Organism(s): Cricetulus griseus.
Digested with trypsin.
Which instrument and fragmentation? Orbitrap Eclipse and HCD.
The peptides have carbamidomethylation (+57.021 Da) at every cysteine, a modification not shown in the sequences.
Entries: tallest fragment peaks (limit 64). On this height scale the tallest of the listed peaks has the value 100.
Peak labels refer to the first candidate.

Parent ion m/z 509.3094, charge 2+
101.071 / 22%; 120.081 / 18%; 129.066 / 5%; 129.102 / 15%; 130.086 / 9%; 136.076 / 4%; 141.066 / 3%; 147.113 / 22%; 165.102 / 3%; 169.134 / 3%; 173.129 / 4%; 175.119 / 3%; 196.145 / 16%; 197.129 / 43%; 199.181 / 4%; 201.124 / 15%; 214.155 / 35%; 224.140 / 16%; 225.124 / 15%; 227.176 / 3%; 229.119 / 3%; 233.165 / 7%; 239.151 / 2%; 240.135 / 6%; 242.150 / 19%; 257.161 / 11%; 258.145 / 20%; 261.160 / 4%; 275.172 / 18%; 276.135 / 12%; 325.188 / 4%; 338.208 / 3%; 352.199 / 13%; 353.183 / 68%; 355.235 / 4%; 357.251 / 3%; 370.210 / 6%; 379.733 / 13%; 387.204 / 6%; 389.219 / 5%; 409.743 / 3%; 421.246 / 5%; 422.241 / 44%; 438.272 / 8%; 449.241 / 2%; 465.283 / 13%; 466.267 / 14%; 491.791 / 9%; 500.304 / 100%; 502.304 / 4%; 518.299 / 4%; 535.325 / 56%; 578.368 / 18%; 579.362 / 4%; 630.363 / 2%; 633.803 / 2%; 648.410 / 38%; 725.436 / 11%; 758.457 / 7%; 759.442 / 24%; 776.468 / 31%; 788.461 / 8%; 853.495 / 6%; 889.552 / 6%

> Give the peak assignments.
147.113 is y_1; 275.172 is y_2; 422.241 is y_3; 535.325 is y_4; 648.410 is y_5; 776.468 is y_6; 889.552 is y_7; 242.150 is b_2; 370.210 is b_3; 129.102 is y_1-18; 130.086 is y_1-17; 257.161 is y_2-18; 258.145 is y_2-17; 518.299 is y_4-17; 759.442 is y_6-17; 224.140 is b_2-18; 225.124 is b_2-17; 352.199 is b_3-18; 353.183 is b_3-17; 465.283 is b_4-18; 466.267 is b_4-17; 578.368 is b_5-18; 725.436 is b_6-18; 853.495 is b_7-18; 101.071 is a_1; 214.155 is a_2; 500.304 is p-18^2; 199.181 is int(IL-28); 227.176 is int(IL); 233.165 is int(LF-28); 261.160 is int(LF); 276.135 is int(FQ); 355.235 is int(LQI); 389.219 is int(LFQ); 502.304 is int(QILF); 120.081 is Imm-F

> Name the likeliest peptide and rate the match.
* QLQILFQK (confident)